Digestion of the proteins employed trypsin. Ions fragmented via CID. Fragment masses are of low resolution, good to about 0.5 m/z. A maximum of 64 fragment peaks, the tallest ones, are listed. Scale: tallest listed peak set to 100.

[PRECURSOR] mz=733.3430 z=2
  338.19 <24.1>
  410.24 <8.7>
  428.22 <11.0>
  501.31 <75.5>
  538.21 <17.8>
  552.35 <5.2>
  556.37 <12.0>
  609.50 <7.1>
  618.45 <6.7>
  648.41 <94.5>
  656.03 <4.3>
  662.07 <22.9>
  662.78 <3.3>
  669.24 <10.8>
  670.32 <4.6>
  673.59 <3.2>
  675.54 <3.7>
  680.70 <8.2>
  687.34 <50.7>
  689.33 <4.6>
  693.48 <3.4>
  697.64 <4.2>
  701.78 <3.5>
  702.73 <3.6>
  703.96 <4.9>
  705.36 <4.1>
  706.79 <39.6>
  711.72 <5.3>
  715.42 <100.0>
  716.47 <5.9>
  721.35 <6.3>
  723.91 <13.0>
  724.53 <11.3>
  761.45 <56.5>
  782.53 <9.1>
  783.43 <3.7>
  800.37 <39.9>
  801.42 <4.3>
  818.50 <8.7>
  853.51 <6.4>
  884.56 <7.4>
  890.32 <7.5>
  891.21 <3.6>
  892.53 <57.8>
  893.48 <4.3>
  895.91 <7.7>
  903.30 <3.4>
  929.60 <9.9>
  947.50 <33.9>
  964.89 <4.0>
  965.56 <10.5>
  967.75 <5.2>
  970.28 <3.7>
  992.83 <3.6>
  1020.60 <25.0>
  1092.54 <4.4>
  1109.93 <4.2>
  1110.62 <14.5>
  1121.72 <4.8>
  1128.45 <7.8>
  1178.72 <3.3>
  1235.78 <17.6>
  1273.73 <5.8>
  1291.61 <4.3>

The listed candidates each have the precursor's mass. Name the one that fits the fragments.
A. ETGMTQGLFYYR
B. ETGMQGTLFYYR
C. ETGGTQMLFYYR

Candidate C. In terms of matched b and y ions, the counts are 13 for A, 13 for B and 16 for C.

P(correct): 99%
Identified fragments:
y4	648.41
y3	501.31
y6	892.53
y5	761.45
b7-H2O	687.34
b8-H2O	800.37
b9-H2O	947.50
y7	1020.60
y2	338.19
y10	1235.78
b10-H2O	1110.62
b6-H2O	556.37
prec-H2O(2+)	724.53
b5-H2O	428.22
y11(2+)	669.24
b9	965.56
b8	818.50
b10	1128.45
y10(2+)	618.45
b11-H2O	1273.73
y8	1121.72
b11	1291.61
y6 iso1	893.48
b7	705.36
y9	1178.72